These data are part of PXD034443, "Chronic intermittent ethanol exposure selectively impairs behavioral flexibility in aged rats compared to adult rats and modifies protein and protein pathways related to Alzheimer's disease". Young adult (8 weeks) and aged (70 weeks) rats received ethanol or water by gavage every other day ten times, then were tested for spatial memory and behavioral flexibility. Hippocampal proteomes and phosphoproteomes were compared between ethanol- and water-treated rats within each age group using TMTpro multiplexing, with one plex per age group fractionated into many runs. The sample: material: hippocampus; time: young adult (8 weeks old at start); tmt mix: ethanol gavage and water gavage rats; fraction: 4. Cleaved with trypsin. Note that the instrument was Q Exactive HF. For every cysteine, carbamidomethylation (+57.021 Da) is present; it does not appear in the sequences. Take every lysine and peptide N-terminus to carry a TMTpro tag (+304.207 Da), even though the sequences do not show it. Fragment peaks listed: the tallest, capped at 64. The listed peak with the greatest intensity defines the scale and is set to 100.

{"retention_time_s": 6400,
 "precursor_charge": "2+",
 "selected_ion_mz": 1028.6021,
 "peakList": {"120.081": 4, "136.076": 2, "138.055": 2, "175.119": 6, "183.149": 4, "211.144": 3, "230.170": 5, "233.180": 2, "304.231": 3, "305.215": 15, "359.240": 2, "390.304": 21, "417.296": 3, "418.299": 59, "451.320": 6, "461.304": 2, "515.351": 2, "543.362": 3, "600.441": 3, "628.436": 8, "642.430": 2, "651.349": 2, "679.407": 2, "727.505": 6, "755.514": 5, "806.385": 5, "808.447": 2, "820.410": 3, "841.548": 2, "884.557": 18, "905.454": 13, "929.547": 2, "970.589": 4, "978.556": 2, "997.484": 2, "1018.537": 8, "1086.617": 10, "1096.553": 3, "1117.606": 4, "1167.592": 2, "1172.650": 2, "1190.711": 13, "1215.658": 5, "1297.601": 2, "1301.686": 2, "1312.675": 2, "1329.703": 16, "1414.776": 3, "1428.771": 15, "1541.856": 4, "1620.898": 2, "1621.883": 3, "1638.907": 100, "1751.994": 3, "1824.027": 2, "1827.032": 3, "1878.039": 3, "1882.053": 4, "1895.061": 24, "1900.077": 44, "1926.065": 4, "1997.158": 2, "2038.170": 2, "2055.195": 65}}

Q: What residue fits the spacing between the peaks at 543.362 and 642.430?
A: The match is valine (V): gap 99.068, residue mass 99.068.

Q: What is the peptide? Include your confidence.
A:
1. LPIVNESDELVAIIAR: almost certain, 99%

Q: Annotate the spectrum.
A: 175.119 [y1], 359.240 [y3], 543.362 [y5], 642.430 [y6], 755.514 [y7], 884.557 [y8], 1086.617 [y10], 1215.658 [y11], 1329.703 [y12], 1428.771 [y13], 1541.856 [y14], 1638.907 [y15], 418.299 [b1], 515.351 [b2], 628.436 [b3], 727.505 [b4], 841.548 [b5], 970.589 [b6], 1172.650 [b8], 1301.686 [b9], 1414.776 [b10], 1312.675 [y12-NH3], 1620.898 [y15-H2O], 1621.883 [y15-NH3], 390.304 [a1], 600.441 [a3], 183.149 [int(PI-CO)], 211.144 [int(PI)], 305.215 [intact tag]